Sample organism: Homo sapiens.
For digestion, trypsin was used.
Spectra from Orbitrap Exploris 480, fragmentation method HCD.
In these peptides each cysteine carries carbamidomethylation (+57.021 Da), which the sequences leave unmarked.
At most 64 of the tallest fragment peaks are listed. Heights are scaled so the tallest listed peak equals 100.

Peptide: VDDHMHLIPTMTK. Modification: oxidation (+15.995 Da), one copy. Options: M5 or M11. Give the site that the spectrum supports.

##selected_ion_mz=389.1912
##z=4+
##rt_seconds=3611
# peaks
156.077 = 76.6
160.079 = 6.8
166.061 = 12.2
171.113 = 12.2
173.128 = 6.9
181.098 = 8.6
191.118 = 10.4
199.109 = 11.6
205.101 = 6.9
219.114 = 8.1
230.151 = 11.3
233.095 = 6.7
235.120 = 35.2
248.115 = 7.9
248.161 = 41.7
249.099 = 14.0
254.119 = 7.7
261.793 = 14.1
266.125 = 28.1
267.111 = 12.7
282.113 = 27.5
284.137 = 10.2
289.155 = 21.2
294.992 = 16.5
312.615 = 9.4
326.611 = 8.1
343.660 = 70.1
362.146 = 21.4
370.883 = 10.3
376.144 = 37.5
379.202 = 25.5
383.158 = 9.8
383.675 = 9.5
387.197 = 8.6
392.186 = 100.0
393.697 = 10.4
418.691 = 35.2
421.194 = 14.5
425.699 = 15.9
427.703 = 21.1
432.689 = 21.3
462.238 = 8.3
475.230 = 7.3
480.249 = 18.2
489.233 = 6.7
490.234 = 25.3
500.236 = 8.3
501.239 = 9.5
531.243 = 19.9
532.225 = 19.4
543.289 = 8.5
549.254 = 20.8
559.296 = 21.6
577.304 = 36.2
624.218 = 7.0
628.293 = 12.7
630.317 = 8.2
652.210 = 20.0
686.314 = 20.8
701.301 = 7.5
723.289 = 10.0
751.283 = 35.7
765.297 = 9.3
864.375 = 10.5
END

The assignment to M5 agrees with b6++ at 376.144, y5+ at 577.304 and b6+ at 751.283, while the assignment to M11 does not. The modification is located at M5, i.e. VDDHM(ox)HLIPTMTK.

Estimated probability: 0.98
Matched peaks: 248.161 (y2+), 376.144 (b6++), 577.304 (y5+), 751.283 (b6+), 379.202 (y3+), 559.296 (y5-H2O+), 432.689 (b7++), 289.155 (y5++), 480.249 (y4+), 230.151 (y2-H2O+), 864.375 (b7+), 723.289 (a6+), 181.098 (y3-H2O++), 462.238 (y4-H2O+), 489.233 (b8++)